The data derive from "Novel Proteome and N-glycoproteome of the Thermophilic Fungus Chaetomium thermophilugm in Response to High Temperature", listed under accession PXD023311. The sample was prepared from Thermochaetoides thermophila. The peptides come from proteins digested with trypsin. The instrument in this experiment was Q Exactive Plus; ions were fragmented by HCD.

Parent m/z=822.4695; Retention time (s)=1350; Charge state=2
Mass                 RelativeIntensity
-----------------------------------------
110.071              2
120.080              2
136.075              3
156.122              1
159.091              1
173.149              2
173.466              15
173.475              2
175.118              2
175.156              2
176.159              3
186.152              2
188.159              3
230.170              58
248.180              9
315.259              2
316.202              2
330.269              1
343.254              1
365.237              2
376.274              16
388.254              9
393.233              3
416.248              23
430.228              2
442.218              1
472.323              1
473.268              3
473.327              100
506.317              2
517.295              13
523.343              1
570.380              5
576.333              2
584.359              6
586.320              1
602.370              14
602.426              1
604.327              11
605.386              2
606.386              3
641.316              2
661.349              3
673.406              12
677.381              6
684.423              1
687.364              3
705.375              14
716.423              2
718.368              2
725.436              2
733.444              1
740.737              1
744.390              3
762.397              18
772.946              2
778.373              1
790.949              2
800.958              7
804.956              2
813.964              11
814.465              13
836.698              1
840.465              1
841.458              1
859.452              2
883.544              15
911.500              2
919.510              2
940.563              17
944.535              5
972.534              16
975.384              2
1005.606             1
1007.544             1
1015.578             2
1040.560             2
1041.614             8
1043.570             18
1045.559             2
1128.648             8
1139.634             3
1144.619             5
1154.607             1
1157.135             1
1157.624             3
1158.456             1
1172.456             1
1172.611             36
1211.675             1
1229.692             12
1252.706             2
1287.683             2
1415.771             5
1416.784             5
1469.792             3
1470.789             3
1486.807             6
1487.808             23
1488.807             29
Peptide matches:
- [TMT6plex]-YIVQADVYSK[TMT6plex] - 90%
Mods: a TMT 6/10/11-plex tag on the N-terminus and a TMT 6/10/11-plex tag on K10
Calculated mass: 1642.9336 Da
Precursor error: -5.6 ppm
Matched intensity: 17%
Cleavages seen: 7 of 9
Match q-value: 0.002
Residues the ladder does not order: V7-S9
Labelled peaks: tag ion (230.170), y1 (376.274), p-NH3(2+)+i (814.465), p-NH3(2+) (813.964), b1 (393.233), imm. Y (136.075), b2 (506.317), y4 (725.436), y6 (911.500), b6 (919.510), b3 (605.386), b4-NH3 (716.423), a1 (365.237), y5 (840.465), b4 (733.444)